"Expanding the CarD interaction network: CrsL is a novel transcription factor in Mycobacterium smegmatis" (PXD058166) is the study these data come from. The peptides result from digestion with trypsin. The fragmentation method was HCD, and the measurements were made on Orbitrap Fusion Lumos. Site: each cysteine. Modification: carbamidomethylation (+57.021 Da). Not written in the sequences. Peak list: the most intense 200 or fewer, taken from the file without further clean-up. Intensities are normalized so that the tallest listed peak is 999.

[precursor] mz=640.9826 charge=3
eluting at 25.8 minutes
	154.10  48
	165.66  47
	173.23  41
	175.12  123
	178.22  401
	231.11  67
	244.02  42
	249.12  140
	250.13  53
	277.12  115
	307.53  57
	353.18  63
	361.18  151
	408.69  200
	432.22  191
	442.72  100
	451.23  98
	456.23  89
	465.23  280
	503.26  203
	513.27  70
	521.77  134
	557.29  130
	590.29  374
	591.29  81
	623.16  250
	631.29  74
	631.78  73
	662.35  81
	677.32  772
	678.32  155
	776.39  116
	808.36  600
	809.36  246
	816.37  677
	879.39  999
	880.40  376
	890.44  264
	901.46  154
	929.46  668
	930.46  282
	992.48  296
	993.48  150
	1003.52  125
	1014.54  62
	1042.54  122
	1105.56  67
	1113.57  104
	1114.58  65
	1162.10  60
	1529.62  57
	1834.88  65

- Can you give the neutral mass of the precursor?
  The value is 1919.926 Da, the product of (m/z − 1.00728) and 3.

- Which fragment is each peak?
  y9 = 879.39, y7 = 677.32, b8 = 816.37, b9 = 929.46, y8 = 808.36, y9 M+1 = 880.40, y6 = 590.29, y10 = 992.48, b9 M+1 = 930.46, b9^2 = 465.23, y8 M+1 = 809.36, y5 = 503.26, b8^2 = 408.69, y4 = 432.22, y7 M+1 = 678.32, a9 = 901.46, y3 = 361.18, y10 M+1 = 993.48, b10^2 = 521.77, b11^2 = 557.29, y1 = 175.12, b10 = 1042.54, b11 = 1113.57, b9-18^2 = 456.23, y6 M+1 = 591.29, b6 = 631.29, y11 = 1105.56, b11 M+1 = 1114.58, a10 = 1014.54

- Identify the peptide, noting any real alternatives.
  #1 MRAQGSGQIIAMSSAAGER (prob. 99%)